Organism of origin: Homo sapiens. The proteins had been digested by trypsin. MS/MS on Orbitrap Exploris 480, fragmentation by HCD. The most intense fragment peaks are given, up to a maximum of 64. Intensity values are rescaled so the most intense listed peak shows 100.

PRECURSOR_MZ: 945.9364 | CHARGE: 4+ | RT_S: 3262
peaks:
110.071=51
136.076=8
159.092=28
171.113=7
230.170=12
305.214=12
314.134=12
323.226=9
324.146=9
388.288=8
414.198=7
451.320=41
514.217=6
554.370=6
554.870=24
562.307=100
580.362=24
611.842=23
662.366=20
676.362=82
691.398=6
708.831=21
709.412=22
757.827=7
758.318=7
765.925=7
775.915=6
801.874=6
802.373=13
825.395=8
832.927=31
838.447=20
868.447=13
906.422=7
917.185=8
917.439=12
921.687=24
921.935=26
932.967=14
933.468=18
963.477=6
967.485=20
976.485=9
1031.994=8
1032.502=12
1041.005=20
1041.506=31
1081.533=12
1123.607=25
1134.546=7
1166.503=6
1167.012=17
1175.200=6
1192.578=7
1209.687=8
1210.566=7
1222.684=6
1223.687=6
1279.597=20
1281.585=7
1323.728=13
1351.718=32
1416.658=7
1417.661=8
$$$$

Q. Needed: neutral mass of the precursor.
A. 3779.716 Da, calculated as (m/z − 1.00728) × 4.

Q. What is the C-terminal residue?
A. K, that is, lysine.

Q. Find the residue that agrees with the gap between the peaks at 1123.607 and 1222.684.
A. Subtraction gives 99.077, which matches the residue mass of valine (V) (99.068).

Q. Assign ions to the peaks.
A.
m/z 562.31: b7(2+)
m/z 676.36: b9(2+)
m/z 110.07: H immonium
m/z 451.32: y1
m/z 1351.72: b9
m/z 1041.51: b16(2+) isotope
m/z 832.93: b12(2+)
m/z 159.09: W immonium
m/z 1123.61: b7
m/z 580.36: y2
m/z 611.84: b8(2+)
m/z 709.41: y3
m/z 708.83: y9-H3PO4(2+)
m/z 838.45: y4
m/z 1041.01: b16(2+)
m/z 1279.60: y8-H3PO4
m/z 967.49: y5
m/z 933.47: b14(2+) isotope
m/z 1167.01: y17-H3PO4(2+) isotope
m/z 932.97: b14(2+)
m/z 1323.73: a9
m/z 868.45: b13(2+)
m/z 1032.50: b16-H2O(2+) isotope
m/z 1081.53: y6
m/z 305.21: whole tag
m/z 314.13: int PTD
m/z 324.15: int WH
m/z 976.49: b15(2+)
m/z 1031.99: b16-H2O(2+)
m/z 1417.66: y9-H3PO4 isotope
m/z 1416.66: y9-H3PO4
m/z 1210.57: y7
m/z 757.83: y9(2+)
m/z 691.40: y3-H2O
m/z 514.22: int PTDAE
m/z 1166.50: y17-H3PO4(2+)
m/z 1223.69: b8 isotope
m/z 1222.68: b8
m/z 801.87: y10-H3PO4(2+)

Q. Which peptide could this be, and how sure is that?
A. [TMTpro]-REFITGDVEPTDAESEWHS[Phospho]ENEEEEK[TMTpro] (0.99)

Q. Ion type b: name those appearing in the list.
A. b7, b8, b9, b12, b13, b14, b15 and b16.

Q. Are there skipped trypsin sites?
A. Total missed: 1 (after R1).

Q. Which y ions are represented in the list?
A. y1, y2, y3, y4, y5, y6, y7 and y9.

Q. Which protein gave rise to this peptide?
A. Nucleosome assembly protein 1-like 4 (NAP1L4, Q99733), residues 107 to 132.